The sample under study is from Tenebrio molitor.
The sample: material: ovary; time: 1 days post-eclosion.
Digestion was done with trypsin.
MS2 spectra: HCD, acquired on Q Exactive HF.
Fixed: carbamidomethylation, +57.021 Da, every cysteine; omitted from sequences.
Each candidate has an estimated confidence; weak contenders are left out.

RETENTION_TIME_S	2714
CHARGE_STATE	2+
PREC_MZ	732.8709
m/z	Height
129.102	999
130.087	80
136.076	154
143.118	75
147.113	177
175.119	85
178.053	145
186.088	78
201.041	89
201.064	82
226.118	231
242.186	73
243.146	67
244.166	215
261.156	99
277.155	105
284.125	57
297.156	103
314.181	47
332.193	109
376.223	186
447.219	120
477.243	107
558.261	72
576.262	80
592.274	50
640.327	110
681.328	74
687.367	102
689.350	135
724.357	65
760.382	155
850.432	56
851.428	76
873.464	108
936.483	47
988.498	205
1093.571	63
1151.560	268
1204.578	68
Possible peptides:
1) ANKYDLALEDANK: confident
Modified residues: none
Calculated mass: 1463.7256 Da
Share of listed intensity explained: 66%
Bonds covered: 11 of 12
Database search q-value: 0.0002
Source protein: Mothers against decapentaplegic homolog (GEV33_003281, A0A8J6HRH8)
Protein's organism: Tenebrio molitor
Measured neutral mass: 1463.727 Da
Order taken from the database: A1-N2
Marked peaks: 147.113 = y1 +K; 261.156 = y2 +N; 332.193 = y3 +A; 447.219 = y4 +D; 576.262 = y5 +E; 689.350 = y6 +L; 760.382 = y7 +A; 873.464 = y8 +L; 988.498 = y9 +D; 1151.560 = y10 +Y; 640.327 = y11²⁺ +K; 186.088 = b2 +AN; 314.181 = b3 +K; 477.243 = b4 +Y; 592.274 = b5 +D; 1204.578 = b11; 129.102 = y1-H2O; 130.087 = y1-NH3; 243.146 = y2-H2O; 558.261 = y5-H2O; 297.156 = b3-NH3; 724.357 = p-NH3²⁺; 136.076 = imm Y